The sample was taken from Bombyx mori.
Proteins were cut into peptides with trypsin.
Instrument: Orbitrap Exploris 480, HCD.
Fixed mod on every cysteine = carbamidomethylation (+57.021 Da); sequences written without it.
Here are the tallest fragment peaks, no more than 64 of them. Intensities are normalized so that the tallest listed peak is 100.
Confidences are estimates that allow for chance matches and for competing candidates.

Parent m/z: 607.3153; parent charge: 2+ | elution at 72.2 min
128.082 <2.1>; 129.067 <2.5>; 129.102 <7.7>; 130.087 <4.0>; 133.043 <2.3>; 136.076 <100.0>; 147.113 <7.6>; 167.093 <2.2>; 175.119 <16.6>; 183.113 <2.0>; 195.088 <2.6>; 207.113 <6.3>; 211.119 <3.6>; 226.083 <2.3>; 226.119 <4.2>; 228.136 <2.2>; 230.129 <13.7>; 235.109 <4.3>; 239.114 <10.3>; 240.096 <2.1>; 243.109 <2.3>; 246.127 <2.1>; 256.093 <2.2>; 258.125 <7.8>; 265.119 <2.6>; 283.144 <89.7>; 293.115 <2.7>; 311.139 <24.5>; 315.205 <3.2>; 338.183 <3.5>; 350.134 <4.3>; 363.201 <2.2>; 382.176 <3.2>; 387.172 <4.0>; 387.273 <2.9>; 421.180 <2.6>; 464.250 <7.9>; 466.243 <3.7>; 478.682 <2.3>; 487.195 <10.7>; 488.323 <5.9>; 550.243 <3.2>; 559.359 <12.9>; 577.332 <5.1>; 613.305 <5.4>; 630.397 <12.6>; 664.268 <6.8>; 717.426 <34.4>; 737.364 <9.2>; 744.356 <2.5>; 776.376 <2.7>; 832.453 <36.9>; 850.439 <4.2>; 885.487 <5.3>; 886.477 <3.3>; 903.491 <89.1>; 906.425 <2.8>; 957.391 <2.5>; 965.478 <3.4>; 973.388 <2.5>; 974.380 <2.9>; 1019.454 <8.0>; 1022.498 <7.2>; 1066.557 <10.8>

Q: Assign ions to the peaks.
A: 175.119 [y1 +R], 387.273 [y3 +LV], 488.323 [y4 +T], 559.359 [y5 +A], 630.397 [y6 +A], 717.426 [y7 +S], 832.453 [y8 +D], 903.491 [y9 +A], 1066.557 [y10 +Y], 311.139 [b2 +FY], 382.176 [b3 +A], 885.487 [y9-H2O], 283.144 [a2], 207.113 [internal YA-CO], 235.109 [internal YA], 350.134 [internal YAD], 136.076 [immonium Y]

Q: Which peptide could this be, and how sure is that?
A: FYADSAATLVR (99%)

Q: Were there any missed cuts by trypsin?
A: None.

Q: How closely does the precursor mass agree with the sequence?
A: The mass error is +1.8 ppm, as the calculated m/z is 607.3142.

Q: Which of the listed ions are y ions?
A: y1, y3, y4, y5, y6, y7, y8, y9 and y10.

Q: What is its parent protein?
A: Adenylate cyclase (692922, Q2F5T9), residues 49 to 59.